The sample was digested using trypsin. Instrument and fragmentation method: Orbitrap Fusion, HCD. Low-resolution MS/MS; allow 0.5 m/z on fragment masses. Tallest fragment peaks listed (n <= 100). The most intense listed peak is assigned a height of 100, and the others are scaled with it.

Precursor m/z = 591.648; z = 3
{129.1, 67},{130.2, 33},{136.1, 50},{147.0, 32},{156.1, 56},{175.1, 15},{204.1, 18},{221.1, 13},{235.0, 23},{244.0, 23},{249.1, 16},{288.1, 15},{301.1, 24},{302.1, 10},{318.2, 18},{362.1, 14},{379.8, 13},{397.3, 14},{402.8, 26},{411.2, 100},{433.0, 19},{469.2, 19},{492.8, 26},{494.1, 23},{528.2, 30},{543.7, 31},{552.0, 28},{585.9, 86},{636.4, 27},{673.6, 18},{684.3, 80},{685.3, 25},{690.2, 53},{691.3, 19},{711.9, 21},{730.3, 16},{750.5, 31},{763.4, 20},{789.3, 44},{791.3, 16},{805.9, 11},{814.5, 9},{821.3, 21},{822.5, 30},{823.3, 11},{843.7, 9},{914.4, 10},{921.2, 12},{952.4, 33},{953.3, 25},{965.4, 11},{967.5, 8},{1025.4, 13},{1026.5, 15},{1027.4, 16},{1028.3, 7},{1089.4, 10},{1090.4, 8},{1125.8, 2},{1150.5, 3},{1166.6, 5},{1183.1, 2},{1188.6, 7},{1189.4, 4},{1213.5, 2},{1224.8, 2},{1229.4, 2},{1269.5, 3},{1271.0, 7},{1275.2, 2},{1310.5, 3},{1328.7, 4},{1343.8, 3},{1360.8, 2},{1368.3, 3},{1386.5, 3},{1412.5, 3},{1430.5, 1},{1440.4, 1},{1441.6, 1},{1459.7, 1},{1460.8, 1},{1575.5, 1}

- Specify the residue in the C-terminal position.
  K, lysine.

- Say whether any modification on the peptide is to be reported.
  No, none to report.

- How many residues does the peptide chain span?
  Residues: 17.

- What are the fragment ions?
  y1	147.0
y2	204.1
y3	318.2
y4	433.0
y7	690.2
y8	789.3
y9	952.4
y10	1089.4
y11	1188.6
y14	1459.7
y14^2	730.3
y16^2	823.3
b5^2	244.0
b7	684.3
b8	821.3
b8^2	411.2
b9^2	492.8
b10^3	362.1
y1-18	129.1
y3-17	301.1
y5-18	528.2
y12-18	1269.5
b5-17	469.2
immonium Y	136.1
b7 M+1	685.3
y7 M+1	691.3
y9 M+1	953.3
y10 M+1	1090.4
y11 M+1	1189.4
y14 M+1	1460.8

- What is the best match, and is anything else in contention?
  KGQTAVVHYVGSLDNGK, firm

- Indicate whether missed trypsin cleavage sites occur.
  1, on the C-terminal side of K1.

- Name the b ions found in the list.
  b5, b7, b8, b9 and b10.

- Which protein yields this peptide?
  peptidylprolyl isomerase (fkbp1a.S, Q6AZF2), residues 19 to 35.